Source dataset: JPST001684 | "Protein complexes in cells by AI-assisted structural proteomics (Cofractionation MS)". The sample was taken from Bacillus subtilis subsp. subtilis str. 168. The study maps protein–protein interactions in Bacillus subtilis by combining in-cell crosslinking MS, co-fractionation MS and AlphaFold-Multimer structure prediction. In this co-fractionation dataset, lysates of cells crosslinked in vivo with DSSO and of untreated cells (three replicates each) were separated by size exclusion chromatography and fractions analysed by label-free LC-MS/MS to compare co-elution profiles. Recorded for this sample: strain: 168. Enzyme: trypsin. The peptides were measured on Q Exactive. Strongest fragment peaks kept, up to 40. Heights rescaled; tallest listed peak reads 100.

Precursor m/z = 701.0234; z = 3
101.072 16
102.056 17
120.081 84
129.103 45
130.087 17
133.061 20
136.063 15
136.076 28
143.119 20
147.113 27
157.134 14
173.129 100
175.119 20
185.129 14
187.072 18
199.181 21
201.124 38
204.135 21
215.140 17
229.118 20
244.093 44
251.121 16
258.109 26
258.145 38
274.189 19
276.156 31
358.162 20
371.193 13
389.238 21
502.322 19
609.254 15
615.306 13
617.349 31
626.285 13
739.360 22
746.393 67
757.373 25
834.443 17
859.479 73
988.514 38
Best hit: SLGEQELLDQEIEDLIEK
Assignment confidence: firm, 99%
PTMs: none
Elemental formula: C90H149N21O36
Calculated mass: 2100.0474 Da
Error: +0.5 ppm
Share of listed intensity explained: 70%
Cleavages seen: 11 of 17
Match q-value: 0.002
Protein: Cysteine--tRNA ligase (cysS, Q06752)
Organism: Bacillus subtilis
Observed mass: 2100.048 Da
What each peak is:
173.129	a2
859.479	y7
746.393	y6
129.103	y1-H2O
244.093	int(DQ)
258.145	b3
988.514	y8
201.124	b2
617.349	y5
276.156	y2
147.113	y1
258.109	int(EQ)
757.373	b7
739.360	b7-H2O
389.238	y3
358.162	int(IED)
229.118	int(LD)
502.322	y4
187.072	int(GE)
102.056	immonium E
130.087	y1-NH3
101.072	immonium Q
371.193	int(QEL)
626.285	b6-H2O
615.306	y15 3+